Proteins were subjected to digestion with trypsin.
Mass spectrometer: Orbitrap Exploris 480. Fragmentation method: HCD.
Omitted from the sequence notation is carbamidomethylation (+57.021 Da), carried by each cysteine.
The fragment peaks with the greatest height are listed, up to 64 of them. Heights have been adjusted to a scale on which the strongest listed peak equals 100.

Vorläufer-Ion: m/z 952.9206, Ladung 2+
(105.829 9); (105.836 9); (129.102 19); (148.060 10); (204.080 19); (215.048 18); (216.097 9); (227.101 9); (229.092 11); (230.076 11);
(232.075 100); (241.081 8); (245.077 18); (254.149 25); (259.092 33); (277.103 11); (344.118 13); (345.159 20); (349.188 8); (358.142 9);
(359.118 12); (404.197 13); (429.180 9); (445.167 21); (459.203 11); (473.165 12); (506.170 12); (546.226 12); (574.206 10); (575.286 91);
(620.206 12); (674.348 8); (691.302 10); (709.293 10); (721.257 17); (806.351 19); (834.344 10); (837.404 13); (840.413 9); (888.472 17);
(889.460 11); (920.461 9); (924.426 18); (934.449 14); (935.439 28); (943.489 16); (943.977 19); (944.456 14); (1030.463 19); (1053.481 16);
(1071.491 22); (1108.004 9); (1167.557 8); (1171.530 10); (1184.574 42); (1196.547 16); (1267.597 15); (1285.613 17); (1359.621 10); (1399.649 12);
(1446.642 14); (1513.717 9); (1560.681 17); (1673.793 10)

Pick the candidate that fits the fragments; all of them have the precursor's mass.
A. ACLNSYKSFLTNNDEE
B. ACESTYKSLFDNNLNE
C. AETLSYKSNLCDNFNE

A, that is, ACLNSYKSFLTNNDEE. Matched ions (b and y): 23 for A, 3 for B and 2 for C.

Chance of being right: 99%
Fragment ions: b(2) (232.075), b(10) (1184.574), y(2)-H2O (259.092), b(9) (1071.491), internal TNND (445.167), b(3) (345.159), b(14)-NH3^2+ (806.351), a(2) (204.080), b(8) (924.426), internal DE (245.077), y(6) (721.257), y(13) (1560.681), b(11) (1285.613), b(9)-H2O (1053.481), y(10) (1196.547), b(11)-H2O (1267.597), y(12) (1446.642), internal NND (344.118), b(7) (837.404), internal NDE (359.118), b(5) (546.226), y(5) (620.206), b(12) (1399.649), internal NNDE (473.165), y(4) (506.170), internal NN (229.092), y(2) (277.103), b(4) (459.203), internal ND (230.076), y(14) (1673.793), b(6) (709.293), y(7) (834.344), y(11) (1359.621), y(1) (148.060), internal TN (216.097), b(13) (1513.717), b(10)-NH3 (1167.557)